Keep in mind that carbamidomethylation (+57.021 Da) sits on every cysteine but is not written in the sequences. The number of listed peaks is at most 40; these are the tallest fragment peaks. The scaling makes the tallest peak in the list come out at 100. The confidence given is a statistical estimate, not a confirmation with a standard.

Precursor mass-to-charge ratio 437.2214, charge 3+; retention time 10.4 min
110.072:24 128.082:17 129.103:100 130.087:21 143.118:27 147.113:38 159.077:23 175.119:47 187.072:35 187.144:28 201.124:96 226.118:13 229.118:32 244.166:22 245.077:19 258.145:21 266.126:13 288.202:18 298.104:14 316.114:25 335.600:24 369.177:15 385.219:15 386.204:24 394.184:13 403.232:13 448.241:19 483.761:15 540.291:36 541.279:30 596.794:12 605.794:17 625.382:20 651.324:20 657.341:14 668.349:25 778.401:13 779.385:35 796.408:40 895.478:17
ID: VQ[Deamidated]DAVQQHQQK
Est. probability: 99%
Runners-up: none
Mods: deamidation on Q2; Elemental formula: C54H88N18O20; Explained intensity: 74%; Bonds covered: 9 of 10; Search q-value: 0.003; Taxon: Homo sapiens; Stretches of unproven order: none
Fragment ions: 147.11 y_1 | 403.23 y_3 | 540.29 y_4 | 668.35 y_5 | 796.41 y_6 | 895.48 y_7 | 448.24 y_7^2 | 483.76 y_8^2 | 541.28 y_9^2 | 605.79 y_10^2 | 229.12 b_2 | 129.10 y_1-18 | 130.09 y_1-17 | 258.15 y_2-17 | 385.22 y_3-18 | 386.20 y_3-17 | 651.32 y_5-17 | 779.39 y_6-17 | 596.79 y_10-18^2 | 201.12 a_2 | 159.08 int. DA-28 | 187.07 int. DA | 245.08 int. Q[Deamidated]D | 266.13 int. QH | 316.11 int. Q[Deamidated]DA | 394.18 int. QQH | 110.07 Imm-H

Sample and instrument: Biological source: Homo sapiens. The study looks for proteins that interact with STING under hypoxia in a breast cancer cell line, using anti-Flag immunoprecipitation of Flag-STING followed by gel separation and LC-MS/MS. It also maps phosphorylation of purified ADSL by IKKβ in an in vitro kinase assay. Recorded for this sample: strain: BT-549; material: cells; genotype: Flag-STING expression; treatment: anti-Flag immunoprecipitation. Protease for the digest: trypsin. Spectra were acquired by HCD fragmentation; the instrument was LTQ Orbitrap Elite.